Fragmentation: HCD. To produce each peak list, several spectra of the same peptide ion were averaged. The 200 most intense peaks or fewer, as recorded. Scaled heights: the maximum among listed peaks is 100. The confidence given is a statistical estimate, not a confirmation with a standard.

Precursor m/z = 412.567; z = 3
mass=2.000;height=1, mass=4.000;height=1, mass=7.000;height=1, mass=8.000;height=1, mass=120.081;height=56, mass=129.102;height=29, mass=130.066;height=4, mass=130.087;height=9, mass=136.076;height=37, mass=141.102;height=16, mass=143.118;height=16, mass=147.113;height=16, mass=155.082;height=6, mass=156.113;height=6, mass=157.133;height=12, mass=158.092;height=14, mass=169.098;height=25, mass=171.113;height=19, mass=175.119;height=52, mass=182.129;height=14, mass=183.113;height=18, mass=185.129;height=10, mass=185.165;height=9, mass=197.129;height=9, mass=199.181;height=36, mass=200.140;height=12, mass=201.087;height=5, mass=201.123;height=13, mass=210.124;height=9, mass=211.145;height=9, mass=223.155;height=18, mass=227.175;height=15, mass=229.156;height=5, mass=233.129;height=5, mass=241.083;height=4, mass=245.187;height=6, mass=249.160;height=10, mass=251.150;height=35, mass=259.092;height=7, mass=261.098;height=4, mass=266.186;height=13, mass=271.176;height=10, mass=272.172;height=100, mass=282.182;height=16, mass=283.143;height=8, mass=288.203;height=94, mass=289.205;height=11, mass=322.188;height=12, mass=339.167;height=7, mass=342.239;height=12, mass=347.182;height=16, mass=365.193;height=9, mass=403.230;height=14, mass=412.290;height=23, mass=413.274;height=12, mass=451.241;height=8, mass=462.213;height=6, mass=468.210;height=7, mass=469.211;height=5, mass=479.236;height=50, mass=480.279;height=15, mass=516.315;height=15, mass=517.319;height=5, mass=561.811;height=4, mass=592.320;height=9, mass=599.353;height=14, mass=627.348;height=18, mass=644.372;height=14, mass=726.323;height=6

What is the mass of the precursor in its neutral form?
1234.679 Da, from (m/z − 1.00728) × 3.

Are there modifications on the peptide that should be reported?
No, none to report.

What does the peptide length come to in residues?
Residues: 10.

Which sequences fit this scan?
HLNNLQLDLR
Confidence: 0.99

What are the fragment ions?
175.119: y1, 288.203: y2, 403.230: y3, 516.315: y4, 644.372: y5, 251.150: b2, 365.193: b3, 479.236: b4, 592.320: b5, 158.092: y1-NH3, 271.176: y2-NH3, 627.348: y5-NH3, 347.182: b3-H2O, 462.213: b4-NH3, 223.155: a2, 451.241: a4, 289.205: y2 13C, 517.319: y4 13C